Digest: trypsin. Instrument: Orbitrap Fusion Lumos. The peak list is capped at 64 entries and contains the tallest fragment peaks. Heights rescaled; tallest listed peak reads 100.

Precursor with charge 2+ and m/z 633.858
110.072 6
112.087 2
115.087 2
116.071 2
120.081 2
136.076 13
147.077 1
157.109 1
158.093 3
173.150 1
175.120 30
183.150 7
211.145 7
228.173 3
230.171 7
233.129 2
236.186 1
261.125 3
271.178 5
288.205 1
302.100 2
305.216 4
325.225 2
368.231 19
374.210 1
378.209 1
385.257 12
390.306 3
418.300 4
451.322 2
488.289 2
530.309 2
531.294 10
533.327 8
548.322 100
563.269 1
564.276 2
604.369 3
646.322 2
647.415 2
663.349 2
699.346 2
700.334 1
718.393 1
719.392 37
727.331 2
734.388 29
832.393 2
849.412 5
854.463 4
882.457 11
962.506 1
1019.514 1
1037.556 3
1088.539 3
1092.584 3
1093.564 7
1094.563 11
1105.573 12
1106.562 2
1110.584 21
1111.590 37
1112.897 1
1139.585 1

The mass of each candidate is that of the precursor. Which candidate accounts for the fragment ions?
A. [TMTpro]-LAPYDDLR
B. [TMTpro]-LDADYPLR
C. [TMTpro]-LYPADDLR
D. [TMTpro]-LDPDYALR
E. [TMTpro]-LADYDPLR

Final answer: B, [TMTpro]-LDADYPLR. b and y ions that find a matching peak: 5 for A, 12 for B, 5 for C, 7 for D and 9 for E.

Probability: 0.99
What each peak is: y1+ = 175.12, y2+ = 288.21, y3+ = 385.26, y4+ = 548.32, y5+ = 663.35, y6+ = 734.39, y7+ = 849.41, b1+ = 418.30, b2+ = 533.33, b3+ = 604.37, b4+ = 719.39, b5+ = 882.46, y1-H2O+ = 157.11, y1-NH3+ = 158.09, y2-NH3+ = 271.18, y3-NH3+ = 368.23, y4-H2O+ = 530.31, y4-NH3+ = 531.29, y5-NH3+ = 646.32, y7-NH3+ = 832.39, a1+ = 390.31, a5+ = 854.46, int(PL-CO) = 183.15, int(PL) = 211.15, int(YP-CO) = 233.13, int(YP) = 261.13, int(DAD) = 302.10, int(YPL) = 374.21, Imm-R-NH3 = 112.09, Imm-Y = 136.08, whole tag = 305.22